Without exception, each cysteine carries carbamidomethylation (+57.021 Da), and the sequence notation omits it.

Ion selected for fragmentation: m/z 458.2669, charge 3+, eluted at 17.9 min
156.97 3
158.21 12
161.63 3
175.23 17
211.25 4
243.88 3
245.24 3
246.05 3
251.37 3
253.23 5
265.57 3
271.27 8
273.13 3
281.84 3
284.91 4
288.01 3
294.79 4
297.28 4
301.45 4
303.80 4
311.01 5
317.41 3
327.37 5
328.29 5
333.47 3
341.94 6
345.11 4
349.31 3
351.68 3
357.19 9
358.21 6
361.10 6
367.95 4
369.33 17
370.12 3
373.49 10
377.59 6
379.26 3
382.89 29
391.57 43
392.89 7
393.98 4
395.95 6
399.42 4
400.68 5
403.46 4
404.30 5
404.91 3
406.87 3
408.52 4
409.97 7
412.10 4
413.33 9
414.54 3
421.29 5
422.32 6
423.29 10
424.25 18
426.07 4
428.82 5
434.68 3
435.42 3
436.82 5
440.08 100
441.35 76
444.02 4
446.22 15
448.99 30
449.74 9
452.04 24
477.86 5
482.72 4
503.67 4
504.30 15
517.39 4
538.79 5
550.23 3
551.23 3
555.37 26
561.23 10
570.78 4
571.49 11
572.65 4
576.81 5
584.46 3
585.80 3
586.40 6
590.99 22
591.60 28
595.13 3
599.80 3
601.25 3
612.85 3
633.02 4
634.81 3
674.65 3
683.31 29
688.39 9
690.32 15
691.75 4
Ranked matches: {"RVLADKVSLSER": "high, 99%"}
Modifications: none; Elemental formula: C58H105N19O19; Precursor error: -3.3 ppm; Backbone bonds with an ion: 7 of 11; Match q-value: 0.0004; From protein: Central glycolytic genes regulator (C8U37_105160, A0A2T5IN62); Protein positions: 38-49; Organism: Trichococcus patagoniensis
Fragment assignments:
b4: 440.08
b7++ or y3: 391.57
b6: 683.31
b7-H2O++: 382.89
b5: 555.37
y1: 175.23
b3: 369.33
y4: 504.30
y6: 690.32
y1-NH3: 158.21
b4-NH3: 423.29
y10+++: 373.49

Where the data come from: Sample origin: Trichococcus patagoniensis. Recorded for this sample: strain: DSM 18806T; material: cells; treatment: growth at 30 °C; extract: French press lysate, in-gel tryptic digest; fraction: gel slice c. Protease for the digest: trypsin. Acquisition details: instrument LTQ Orbitrap, fragmentation CID. The fragment scans are low resolution (about ±0.5 m/z).